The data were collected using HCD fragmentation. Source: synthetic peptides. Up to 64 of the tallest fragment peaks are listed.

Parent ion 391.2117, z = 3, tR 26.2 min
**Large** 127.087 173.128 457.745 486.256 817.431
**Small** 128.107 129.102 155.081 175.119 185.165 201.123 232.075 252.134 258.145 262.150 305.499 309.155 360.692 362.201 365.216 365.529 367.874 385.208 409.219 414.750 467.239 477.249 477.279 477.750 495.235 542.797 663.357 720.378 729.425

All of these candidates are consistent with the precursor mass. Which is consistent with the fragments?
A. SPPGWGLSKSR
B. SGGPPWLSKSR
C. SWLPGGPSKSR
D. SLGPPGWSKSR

D, which is SLGPPGWSKSR.

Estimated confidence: 99%
Fragment ions: 175.119 y1; 262.150 y2; 477.279 y4; 663.357 y5; 720.378 y6; 360.692 y6^2+; 817.431 y7; 409.219 y7^2+; 457.745 y8^2+; 305.499 y8^3+; 486.256 y9^2+; 542.797 y10^2+; 362.201 y10^3+; 201.123 b2; 258.145 b3; 477.249 y9-H2O^2+; 173.128 a2; 385.208 precursor-H2O^3+; 127.087 int GP-CO; 155.081 int GP; 252.134 int GPP; 309.155 int GPPG; 365.216 int LGPP; 477.750 y9-H2O^2+ M+1